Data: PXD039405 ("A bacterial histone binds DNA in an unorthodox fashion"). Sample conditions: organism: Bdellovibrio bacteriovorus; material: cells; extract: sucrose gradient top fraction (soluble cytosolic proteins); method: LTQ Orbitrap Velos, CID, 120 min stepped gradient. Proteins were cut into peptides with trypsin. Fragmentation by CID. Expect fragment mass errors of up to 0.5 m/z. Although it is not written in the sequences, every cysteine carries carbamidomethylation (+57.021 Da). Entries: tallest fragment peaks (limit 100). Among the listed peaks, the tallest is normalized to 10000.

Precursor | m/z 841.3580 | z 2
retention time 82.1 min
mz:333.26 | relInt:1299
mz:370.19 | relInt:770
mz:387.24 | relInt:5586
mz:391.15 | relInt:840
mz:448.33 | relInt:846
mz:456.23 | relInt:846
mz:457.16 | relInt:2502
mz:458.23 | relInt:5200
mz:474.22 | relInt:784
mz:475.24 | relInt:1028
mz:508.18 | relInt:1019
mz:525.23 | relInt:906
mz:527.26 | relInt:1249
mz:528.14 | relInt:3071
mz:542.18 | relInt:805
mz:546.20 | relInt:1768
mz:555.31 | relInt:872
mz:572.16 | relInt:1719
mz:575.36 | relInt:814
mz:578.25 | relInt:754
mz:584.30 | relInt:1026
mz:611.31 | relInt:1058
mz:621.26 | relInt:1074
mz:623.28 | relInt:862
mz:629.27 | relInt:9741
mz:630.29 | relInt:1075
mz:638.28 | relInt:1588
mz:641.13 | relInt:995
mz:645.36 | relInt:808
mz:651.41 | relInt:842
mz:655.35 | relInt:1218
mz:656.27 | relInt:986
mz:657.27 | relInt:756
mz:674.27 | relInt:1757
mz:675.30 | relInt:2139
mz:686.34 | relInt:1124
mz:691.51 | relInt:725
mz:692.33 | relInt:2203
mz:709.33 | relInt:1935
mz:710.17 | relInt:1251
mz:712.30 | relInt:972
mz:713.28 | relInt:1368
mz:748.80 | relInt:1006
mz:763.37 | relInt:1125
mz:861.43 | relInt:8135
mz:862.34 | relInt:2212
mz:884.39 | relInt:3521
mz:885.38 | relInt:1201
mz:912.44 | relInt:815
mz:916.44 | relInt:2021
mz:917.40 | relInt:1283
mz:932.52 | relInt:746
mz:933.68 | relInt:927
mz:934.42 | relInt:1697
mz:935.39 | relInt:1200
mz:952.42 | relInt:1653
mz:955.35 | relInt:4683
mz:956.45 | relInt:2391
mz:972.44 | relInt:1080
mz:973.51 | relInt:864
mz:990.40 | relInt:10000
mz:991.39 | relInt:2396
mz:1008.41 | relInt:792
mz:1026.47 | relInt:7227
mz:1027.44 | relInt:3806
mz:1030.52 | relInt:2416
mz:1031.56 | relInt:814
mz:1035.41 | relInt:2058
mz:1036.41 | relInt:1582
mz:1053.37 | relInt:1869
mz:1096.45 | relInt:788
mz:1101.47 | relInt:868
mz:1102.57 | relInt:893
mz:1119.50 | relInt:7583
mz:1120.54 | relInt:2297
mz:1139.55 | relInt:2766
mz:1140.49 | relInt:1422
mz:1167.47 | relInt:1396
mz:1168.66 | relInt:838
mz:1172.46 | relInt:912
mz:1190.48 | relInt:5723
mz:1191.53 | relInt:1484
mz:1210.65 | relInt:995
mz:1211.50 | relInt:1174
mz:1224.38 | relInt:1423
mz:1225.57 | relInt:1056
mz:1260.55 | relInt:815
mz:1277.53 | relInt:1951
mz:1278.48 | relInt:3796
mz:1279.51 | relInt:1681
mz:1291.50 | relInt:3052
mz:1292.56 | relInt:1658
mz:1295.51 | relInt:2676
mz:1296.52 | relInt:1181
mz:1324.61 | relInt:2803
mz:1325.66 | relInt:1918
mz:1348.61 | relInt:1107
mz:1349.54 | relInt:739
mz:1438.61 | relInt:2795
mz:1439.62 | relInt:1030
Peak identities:
mz,ion
387.24,y3 +PDR
458.23,y4 +A
572.16,y5 +N
629.27,y6 +G
861.43,y8 +MT
990.40,y9 +E
1119.50,y10 +E
1190.48,y11 +A
1291.50,y12 +T
1438.61,y13 +F
391.15,b3 +QDF
692.33,b6 +TAE
952.42,b8 +EM
1053.37,b9 +T
1224.38,b11 +GN
1295.51,b12 +A
370.19,y3-NH3
611.31,y6-H2O
712.30,y7-H2O
713.28,y7-NH3
972.44,y9-H2O
1101.47,y10-H2O
1172.46,y11-H2O
474.22,b4-H2O
475.24,b4-NH3
546.20,b5-NH3
674.27,b6-H2O
675.30,b6-NH3
934.42,b8-H2O
1035.41,b9-H2O
1277.53,b12-H2O
1278.48,b12-NH3
630.29,y6 M+1
862.34,y8 M+1
935.39,b8-H2O M+1
991.39,y9 M+1
1120.54,y10 M+1
1191.53,y11 M+1
1225.57,b11 M+1
1279.51,b12-NH3 M+1
1292.56,y12 M+1
1296.52,b12 M+1
1439.62,y13 M+1
Proposed peptide: QDFTAEEMTGNAPDR (99%)
Elemental formula: C68H104N20O28S; Theoretical neutral mass: 1680.7050 Da; Intensity explained: 57%; Bond coverage: 11 of 14; Species: Bdellovibrio bacteriovorus